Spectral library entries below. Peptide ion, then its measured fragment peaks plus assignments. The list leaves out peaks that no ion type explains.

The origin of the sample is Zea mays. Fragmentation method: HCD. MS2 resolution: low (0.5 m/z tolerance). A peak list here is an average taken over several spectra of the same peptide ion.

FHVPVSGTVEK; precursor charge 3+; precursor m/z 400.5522
147.2 <28> y1
257.2 <10> a2
258.2 <41> y2-H2O or y5-H2O^2+
276.2 <25> y2
285.2 <87> b2
375.2 <16> y3
384.3 <100> b3
385.3 <16> b3 M+1
476.3 <12> y4
533.4 <24> y5
620.4 <33> y6
Reliability: 99%

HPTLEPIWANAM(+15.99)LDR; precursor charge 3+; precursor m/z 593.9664
158.1 <12> y1-NH3
175.1 <49> y1
311.2 <6> y5^2+
449.4 <15> b4
550.4 <29> y4
561.4 <17> b5-NH3
578.4 <98> b5
675.4 <22> b6
735.5 <60> y6
788.5 <100> b7
789.5 <44> b7 M+1
974.6 <11> b8
975.5 <21> y8-NH3
992.5 <37> y8
Reliability: 99%

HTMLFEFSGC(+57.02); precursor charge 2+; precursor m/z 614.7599
162.0 <15> y1-NH3
179.1 <100> y1
218.2 <10> y2-H2O
236.1 <52> y2
239.1 <23> b2
323.1 <18> y3
370.2 <9> b3
455.4 <8> a4
470.2 <7> y4
483.3 <21> b4
612.4 <9> b5-H2O
630.4 <18> b5
731.4 <6> a6
741.4 <15> b6-H2O
759.5 <30> b6
760.5 <6> b6 M+1
906.5 <8> b7
Reliability: 99%